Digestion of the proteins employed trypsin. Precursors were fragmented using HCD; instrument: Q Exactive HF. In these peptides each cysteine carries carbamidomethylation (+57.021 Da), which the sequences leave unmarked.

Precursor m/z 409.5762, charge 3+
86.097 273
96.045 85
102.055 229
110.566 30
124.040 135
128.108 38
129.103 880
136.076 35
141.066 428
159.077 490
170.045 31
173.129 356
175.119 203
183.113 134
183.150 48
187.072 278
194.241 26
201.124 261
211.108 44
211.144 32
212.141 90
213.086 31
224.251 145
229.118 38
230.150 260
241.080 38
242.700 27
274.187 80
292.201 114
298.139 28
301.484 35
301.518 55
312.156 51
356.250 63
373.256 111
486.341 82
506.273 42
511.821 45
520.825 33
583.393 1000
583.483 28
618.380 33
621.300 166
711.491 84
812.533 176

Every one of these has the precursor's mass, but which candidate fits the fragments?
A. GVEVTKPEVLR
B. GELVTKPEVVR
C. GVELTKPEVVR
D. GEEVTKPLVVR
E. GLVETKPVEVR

D = GEEVTKPLVVR.

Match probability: 0.99
Fragment assignments:
y1	175.12
y2	274.19
y3	373.26
y4	486.34
y5	583.39
y5(2+)	292.20
y6	711.49
y6(2+)	356.25
y7	812.53
y9(2+)	520.83
b2	187.07
y9-H2O(2+)	511.82
a2	159.08
int(VT-CO)	173.13
int(VT-H2O)	183.11
int(PL-CO)	183.15
int(VT)	201.12
int(EV-H2O)	211.11
int(PL)	211.14
int(TK-H2O)	212.14
int(EV)	229.12
int(TK)	230.15
imm(L/I)	86.10
imm(E)	102.06